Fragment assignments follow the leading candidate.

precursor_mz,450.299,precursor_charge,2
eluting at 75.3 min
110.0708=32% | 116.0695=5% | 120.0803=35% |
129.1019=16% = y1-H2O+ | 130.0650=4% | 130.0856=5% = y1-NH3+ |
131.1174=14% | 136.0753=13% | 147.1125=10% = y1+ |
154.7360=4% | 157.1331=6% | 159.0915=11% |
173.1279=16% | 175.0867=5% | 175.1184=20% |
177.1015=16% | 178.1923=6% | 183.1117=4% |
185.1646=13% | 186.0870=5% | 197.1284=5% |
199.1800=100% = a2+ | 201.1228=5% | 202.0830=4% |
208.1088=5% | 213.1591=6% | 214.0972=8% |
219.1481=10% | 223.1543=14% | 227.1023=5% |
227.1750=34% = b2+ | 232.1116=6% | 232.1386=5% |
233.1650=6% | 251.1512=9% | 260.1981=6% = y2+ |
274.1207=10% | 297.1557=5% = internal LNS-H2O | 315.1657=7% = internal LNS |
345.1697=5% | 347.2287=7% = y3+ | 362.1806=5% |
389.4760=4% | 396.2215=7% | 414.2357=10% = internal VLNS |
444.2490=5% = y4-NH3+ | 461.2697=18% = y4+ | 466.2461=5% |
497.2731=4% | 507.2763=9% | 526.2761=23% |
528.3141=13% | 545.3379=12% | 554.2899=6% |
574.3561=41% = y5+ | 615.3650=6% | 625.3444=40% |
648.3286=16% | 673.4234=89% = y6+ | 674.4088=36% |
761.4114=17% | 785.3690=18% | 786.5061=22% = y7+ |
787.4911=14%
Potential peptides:
1. LIVLNSLK 0.50
2. LLVLNSLK 0.50
The sequence fits with Ile and with Leu.

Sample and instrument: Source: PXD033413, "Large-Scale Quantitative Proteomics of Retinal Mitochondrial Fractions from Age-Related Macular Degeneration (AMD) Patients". The material is from Homo sapiens. Digestion protease: trypsin. Data were collected on Orbitrap Fusion Lumos.